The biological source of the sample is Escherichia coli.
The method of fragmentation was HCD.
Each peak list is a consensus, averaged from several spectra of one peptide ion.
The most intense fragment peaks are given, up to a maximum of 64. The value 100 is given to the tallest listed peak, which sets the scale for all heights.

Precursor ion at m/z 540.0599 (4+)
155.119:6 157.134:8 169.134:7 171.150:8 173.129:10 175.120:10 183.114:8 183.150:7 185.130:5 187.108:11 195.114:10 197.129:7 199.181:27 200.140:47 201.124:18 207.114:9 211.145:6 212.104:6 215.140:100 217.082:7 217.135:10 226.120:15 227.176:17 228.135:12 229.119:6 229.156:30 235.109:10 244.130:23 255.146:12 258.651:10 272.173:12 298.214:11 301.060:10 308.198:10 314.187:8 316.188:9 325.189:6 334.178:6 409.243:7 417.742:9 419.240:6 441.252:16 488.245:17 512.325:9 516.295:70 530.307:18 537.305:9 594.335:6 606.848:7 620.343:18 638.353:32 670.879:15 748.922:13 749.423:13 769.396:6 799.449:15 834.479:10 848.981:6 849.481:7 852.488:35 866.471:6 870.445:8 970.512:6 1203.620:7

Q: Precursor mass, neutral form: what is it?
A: 2156.210 Da, from (m/z − 1.00728) × 4.

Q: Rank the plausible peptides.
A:
#1 LIAYVTGVQNVRDVIPFPR (99%)

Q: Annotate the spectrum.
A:
y1 175.12
a2 199.18
b2 227.18
y2-17 255.15
y4^2+ 258.65
y2 272.17
b3 298.21
AYV internal 334.18
y3 419.24
VQNV internal 441.25
y4 516.30
y10^2+ 606.85
y11^2+ 670.88
y13^2+ 748.92
y13^2+ 13C 749.42
y14^2+ 799.45
y15^2+ 848.98
y15^2+ 13C 849.48

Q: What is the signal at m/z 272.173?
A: m/z: 272.173 | Ion: y2 | Description: the last 2 residues (PR), charge 1+